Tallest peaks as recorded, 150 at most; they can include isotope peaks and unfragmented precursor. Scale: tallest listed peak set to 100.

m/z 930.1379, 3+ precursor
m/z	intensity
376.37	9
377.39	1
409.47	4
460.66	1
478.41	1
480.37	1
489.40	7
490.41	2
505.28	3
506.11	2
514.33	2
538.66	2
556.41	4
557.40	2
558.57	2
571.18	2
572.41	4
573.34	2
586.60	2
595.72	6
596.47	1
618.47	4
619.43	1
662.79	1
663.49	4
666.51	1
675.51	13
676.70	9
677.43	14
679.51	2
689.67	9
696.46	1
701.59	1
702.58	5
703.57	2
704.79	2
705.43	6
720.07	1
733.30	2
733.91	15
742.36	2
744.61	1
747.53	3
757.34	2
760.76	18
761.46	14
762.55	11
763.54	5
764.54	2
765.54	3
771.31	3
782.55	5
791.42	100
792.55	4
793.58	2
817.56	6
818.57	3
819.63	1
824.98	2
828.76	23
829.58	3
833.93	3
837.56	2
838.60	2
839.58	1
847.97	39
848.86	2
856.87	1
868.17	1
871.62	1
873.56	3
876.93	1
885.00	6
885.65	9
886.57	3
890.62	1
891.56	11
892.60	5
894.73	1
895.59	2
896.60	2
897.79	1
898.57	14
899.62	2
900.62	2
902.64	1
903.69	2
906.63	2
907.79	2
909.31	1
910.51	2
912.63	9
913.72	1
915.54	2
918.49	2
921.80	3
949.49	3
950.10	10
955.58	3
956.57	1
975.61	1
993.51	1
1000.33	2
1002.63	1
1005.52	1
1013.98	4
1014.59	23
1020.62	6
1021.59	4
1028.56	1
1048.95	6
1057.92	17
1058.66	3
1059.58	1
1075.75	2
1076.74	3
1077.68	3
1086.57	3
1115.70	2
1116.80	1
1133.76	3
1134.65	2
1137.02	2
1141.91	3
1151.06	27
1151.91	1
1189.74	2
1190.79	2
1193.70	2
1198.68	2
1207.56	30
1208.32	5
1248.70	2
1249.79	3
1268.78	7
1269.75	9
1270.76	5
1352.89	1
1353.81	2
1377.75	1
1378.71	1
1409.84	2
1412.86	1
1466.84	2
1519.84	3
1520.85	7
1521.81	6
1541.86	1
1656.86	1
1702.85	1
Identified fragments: 376.37 (y1+); 377.39 (y1+ isotope); 489.40 (y2+); 490.41 (y2+ isotope); 618.47 (y3+); 619.43 (y3+ isotope); 675.51 (y4+); 689.67 (b9++); 762.55 (y5+); 763.54 (y5+ isotope); 828.76 (b11++ or y12-H2O++); 873.56 (y6-H2O+); 885.00 (b12++); 891.56 (y6+); 892.60 (y6+ isotope); 949.49 (b13++); 955.58 (b6+); 956.57 (b6+ isotope); 1013.98 (b14++); 1020.62 (y7+); 1021.59 (y7+ isotope); 1057.92 (b15++); 1133.76 (y8+); 1134.65 (y8+ isotope); 1207.56 (b18++)
Shortlist:
1) (tmt)-IHQALYC(cam)FDYDLEESGEIK(tmt) (near certain)
Formula: C120[13C]8H192N26[15N]2O39S; Calculated mass: 2787.3831 Da; Mass error: +3.1 ppm; Cleavages seen: 10 of 18; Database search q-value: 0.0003; Protein's organism: Homo sapiens; Observed mass: 2787.392 Da

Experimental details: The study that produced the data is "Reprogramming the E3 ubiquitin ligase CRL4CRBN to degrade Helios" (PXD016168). The sample is from Homo sapiens. The protein sample was treated with trypsin for digestion. MS2 spectra: CID, acquired on Orbitrap Fusion Lumos. Fragments were measured at unit resolution, so match them within 0.5 m/z.